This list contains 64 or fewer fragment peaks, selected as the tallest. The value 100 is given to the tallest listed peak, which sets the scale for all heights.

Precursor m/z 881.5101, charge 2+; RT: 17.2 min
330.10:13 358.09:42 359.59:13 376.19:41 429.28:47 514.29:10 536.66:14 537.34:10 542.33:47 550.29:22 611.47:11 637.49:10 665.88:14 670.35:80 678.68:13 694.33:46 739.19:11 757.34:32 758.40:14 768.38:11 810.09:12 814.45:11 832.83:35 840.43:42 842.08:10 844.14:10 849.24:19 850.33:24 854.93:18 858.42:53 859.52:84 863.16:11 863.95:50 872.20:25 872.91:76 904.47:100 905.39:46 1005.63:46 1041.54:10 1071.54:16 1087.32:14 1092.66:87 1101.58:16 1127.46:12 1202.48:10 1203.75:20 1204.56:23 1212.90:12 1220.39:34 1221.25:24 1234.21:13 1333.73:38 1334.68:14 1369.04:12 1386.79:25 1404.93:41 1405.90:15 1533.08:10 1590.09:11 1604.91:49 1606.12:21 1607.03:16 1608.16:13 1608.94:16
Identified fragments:
y1+ +K(+229.16): 376.19
y3+ +SS: 550.29
y5+ +GS: 694.33
y7+ +PL: 904.47
y8+ +T: 1005.63
y9+ +S: 1092.66
y11+ +LQ: 1333.73
y12+ +A: 1404.93
b1+ +(+229.16)-Q: 358.09
b2+ +A: 429.28
b3+ +L: 542.33
b4+ +Q: 670.35
b5+ +S: 757.34
b6+ +T: 858.42
b6-H2O+: 840.43
a1+: 330.10
a3+: 514.29
b12+ or y12-H2O+: 1386.79
precursor-H2O++: 872.91
b5+ isotope: 758.40
y7+ isotope: 905.39
y11+ isotope: 1334.68
y12+ isotope: 1405.90
First choice: (+229.16)-QALQSTPLGSSSK(+229.16)
Estimated probability: 0.99
Modified residues: a TMT 6/10/11-plex tag on the N-terminus and a TMT 6/10/11-plex tag on K13 | Monoisotopic mass: 1761.0038 Da | Error: +1.0 ppm | Bond coverage: 9 of 12 | Source protein: Protein transport protein Sec16A (SEC16A, O15027) | Protein positions: 60-72 | Measured neutral mass: 1761.006 Da

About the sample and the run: Material from Homo sapiens was analysed. Digested with trypsin. Fragmentation was carried out by CID. Fragment tolerance: 0.5 m/z.